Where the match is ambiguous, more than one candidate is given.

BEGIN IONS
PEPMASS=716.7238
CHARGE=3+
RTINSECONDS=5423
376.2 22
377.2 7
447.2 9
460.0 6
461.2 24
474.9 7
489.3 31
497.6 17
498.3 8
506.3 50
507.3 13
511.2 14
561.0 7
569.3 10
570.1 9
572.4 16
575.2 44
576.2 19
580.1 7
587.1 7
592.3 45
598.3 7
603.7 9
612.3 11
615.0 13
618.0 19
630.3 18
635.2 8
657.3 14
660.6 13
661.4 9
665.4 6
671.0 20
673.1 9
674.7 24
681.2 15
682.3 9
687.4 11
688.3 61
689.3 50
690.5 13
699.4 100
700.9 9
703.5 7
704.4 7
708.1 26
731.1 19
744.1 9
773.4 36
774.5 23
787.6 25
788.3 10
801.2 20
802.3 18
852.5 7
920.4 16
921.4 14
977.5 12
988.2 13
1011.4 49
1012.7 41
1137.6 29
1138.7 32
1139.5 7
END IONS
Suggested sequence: (tmt)-LMWLFGC(cam)PLLLDDVAR, 0.99
Mods: a TMT 6/10/11-plex tag on the N-terminus and carbamidomethylation on C7; Mass error: +1.0 ppm; Share of listed intensity explained: 40%; Protein: Phosphoribosylformylglycinamidine synthase (PFAS, O15067); Organism: Homo sapiens; Precursor neutral mass: 2147.150 Da; Residues whose order the peaks leave open: L1-L4, D13-R16
Peak annotations: 460.0 y4 | 489.3 b6^2 | 506.3 y9^2 | 575.2 y5 | 576.2 y5 13C | 615.0 y11^2 | 618.0 b8^2 | 665.4 b9-H2O^2 | 674.7 b9^2 | 688.3 y6 | 731.1 b10^2 | 773.4 b4 | 774.5 b4 13C | 787.6 b11^2 | 801.2 y7 | 920.4 b5 | 977.5 b6 | 1011.4 y9 | 1137.6 b7

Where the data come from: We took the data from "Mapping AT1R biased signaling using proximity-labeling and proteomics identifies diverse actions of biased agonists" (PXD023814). Sample source (organism): Homo sapiens. Sample conditions: material: cells (streptavidin-enriched proximity-labeled proteins); genotype: doxycycline-inducible AT1R-APEX overexpression; extract: biotin-streptavidin enrichment; method: TMT multiplexed labeling, Orbitrap. Digest: trypsin. Peptide fragmentation: CID. The fragment scans are low resolution (about ±0.5 m/z).